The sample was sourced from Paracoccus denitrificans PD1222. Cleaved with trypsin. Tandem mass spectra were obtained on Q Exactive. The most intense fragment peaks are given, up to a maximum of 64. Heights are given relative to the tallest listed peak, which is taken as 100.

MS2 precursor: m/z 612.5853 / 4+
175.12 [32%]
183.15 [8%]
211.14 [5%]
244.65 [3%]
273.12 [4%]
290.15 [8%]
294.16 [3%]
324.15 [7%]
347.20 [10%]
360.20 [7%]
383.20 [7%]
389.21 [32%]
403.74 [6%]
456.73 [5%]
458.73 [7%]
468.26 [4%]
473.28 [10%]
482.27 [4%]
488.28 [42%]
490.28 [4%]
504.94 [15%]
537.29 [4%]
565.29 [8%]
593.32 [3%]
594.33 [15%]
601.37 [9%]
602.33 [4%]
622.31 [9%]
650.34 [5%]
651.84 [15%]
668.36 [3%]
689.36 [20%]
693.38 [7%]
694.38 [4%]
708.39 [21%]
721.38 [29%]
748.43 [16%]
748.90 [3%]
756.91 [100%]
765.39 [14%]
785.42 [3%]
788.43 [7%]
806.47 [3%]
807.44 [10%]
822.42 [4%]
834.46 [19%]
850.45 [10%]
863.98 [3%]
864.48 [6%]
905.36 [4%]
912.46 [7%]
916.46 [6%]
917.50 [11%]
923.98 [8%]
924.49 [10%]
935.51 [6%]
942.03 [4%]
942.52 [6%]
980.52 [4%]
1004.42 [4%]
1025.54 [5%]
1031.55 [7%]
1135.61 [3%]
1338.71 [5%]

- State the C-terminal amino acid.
  Residue: arginine (R).

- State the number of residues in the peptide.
  Peptide length = 22 residues.

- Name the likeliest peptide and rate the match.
  AGIWHGVLTPLDRPADFLVVDR, probability 99%

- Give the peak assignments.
  175.12 = y1, 183.15 = PL-28 internal, 211.14 = PL internal, 244.65 = y4^2, 273.12 = y2-17, 290.15 = y2, 294.16 = HGV internal, 324.15 = WH internal, 389.21 = y3, 468.26 = b9^2, 482.27 = PLDR internal, 488.28 = y4, 504.94 = y13^3, 537.29 = a5, 565.29 = b5, 594.33 = y10^2, 601.37 = y5, 622.31 = b6, 651.84 = y11^2, 693.38 = a7, 708.39 = y12^2, 721.38 = b7, 748.43 = y6, 748.90 = b14-17^2, 756.91 = y13^2, 806.47 = a8, 807.44 = y14^2, 834.46 = b8, 850.45 = b16^2, 863.98 = y15^2, 917.50 = b9-18, 923.98 = b17^2, 924.49 = b17^2 13C, 935.51 = b9, 942.03 = y17^2, 942.52 = y17^2 13C, 980.52 = b18^2, 1031.55 = y9

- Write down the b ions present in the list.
  b5, b6, b7, b8, b9, b16, b17 and b18.

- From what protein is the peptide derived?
  Ureidoglycolate hydrolase (Pden_2103, A1B3V1), residues 119 to 140.

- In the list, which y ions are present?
  y1, y2, y3, y4, y5, y6, y9, y10, y11, y12, y13, y14, y15 and y17.

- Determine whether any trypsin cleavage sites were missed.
  Missed cleavages: none.